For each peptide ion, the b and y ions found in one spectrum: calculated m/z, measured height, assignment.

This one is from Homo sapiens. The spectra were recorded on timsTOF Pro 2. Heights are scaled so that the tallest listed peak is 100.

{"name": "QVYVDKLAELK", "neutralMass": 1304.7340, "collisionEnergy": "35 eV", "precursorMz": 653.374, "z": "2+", "peakList": [[1078.614,100,"y9"],[1046.552,98,"b9"],[915.551,49,"y8"],[846.472,12,"b7"],[816.483,73,"y7"],[701.456,56,"y6"],[573.361,37,"y5"],[490.266,32,"b4"],[460.277,27,"y4"],[391.198,61,"b3"],[228.134,38,"b2"]]}

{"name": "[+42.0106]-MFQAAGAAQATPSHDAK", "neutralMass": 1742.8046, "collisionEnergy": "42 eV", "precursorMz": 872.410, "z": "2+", "peakList": [[1526.669,27,"b15"],[1423.692,19,"y15"],[1295.634,18,"y14"],[1224.597,10,"y13"],[1153.560,19,"y12"],[1096.538,33,"y11"],[1025.501,72,"y10"],[989.451,25,"b10"],[954.464,47,"y9"],[918.414,20,"b9"],[826.405,56,"y8"],[790.355,21,"b8"],[755.368,20,"y7"],[719.318,66,"b7"],[654.321,77,"y6"],[648.281,48,"b6"],[591.260,46,"b5"],[557.268,21,"y5"],[520.222,100,"b4"],[470.236,33,"y4"],[449.185,47,"b3"],[333.177,20,"y3"],[321.127,11,"b2"],[218.150,19,"y2"]]}

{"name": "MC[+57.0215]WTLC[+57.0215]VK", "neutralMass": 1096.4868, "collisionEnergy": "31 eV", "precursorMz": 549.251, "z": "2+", "peakList": [[966.454,35,"y7"],[806.423,57,"y6"],[620.344,100,"y5"],[519.296,52,"y4"],[406.212,90,"y3"],[292.078,22,"b2"],[246.181,37,"y2"]]}

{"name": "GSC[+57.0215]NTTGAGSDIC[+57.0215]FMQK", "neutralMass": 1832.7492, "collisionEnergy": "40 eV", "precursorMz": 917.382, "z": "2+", "peakList": [[1529.672,15,"y14"],[1314.582,47,"y12"],[1213.534,64,"y11"],[1156.513,15,"y10"],[1085.475,79,"y9"],[1008.369,36,"b11"],[941.422,14,"y7"],[826.395,59,"y6"],[713.311,84,"y5"],[621.230,33,"b6"],[553.280,32,"y4"],[520.182,100,"b5"],[419.134,15,"b4"],[406.212,77,"y3"],[305.091,47,"b3"]]}

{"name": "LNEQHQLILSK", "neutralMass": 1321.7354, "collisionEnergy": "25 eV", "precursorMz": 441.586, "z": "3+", "peakList": [[976.521,22,"b8"],[863.437,22,"b7"],[838.515,9,"y7"],[750.353,24,"b6"],[701.456,9,"y6"],[605.333,42,"y10^2+"],[573.397,33,"y5"],[548.311,25,"y9^2+"],[483.790,31,"y8^2+"],[460.313,51,"y4"],[419.761,100,"y7^2+"],[375.680,31,"b6^2+"],[347.229,66,"y3"]]}

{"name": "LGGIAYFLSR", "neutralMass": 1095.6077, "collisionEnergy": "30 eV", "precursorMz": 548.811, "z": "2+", "peakList": [[983.531,80,"y9"],[926.509,32,"y8"],[756.404,100,"y6"],[722.387,69,"b7"],[685.367,66,"y5"],[522.303,32,"y4"],[412.255,61,"b5"],[375.235,15,"y3"],[228.134,94,"b3"]]}

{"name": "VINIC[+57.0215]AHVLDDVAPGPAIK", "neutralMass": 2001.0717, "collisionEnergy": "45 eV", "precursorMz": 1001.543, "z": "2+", "peakList": [[1420.725,40,"b13"],[1402.769,87,"y14"],[1250.620,20,"b11"],[1095.604,45,"y11"],[1020.566,100,"b9"],[982.520,69,"y10"],[907.482,22,"b8"],[808.413,18,"b7"],[600.317,18,"b5"],[582.361,82,"y6"],[331.234,20,"y3"],[327.203,98,"b3"]]}

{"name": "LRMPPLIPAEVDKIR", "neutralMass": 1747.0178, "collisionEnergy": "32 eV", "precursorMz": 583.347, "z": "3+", "peakList": [[1040.610,19,"y9"],[927.526,64,"y8"],[830.473,58,"y7"],[821.507,60,"b7"],[759.436,57,"y6"],[708.423,63,"b6"],[630.393,56,"y5"],[531.325,80,"y4"],[498.286,26,"b4"],[464.267,52,"y8^2+"],[416.298,100,"y3"],[411.257,20,"b7^2+"],[401.233,40,"b3"],[380.222,74,"y6^2+"],[288.203,61,"y2"],[270.192,26,"b2"],[266.166,22,"y4^2+"]]}

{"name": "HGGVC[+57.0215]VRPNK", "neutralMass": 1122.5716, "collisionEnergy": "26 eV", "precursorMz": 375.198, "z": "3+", "peakList": [[773.409,51,"y6"],[766.378,10,"b7"],[613.378,65,"y5"],[610.277,33,"b6"],[514.310,16,"y4"],[511.208,37,"b5"],[493.764,29,"y9^2+"],[489.240,16,"b9^2+"],[387.208,27,"y6^2+"],[383.693,24,"b7^2+"],[358.208,40,"y3"],[351.178,100,"b4"],[307.193,16,"y5^2+"],[261.156,49,"y2"],[252.109,27,"b3"],[195.088,28,"b2"]]}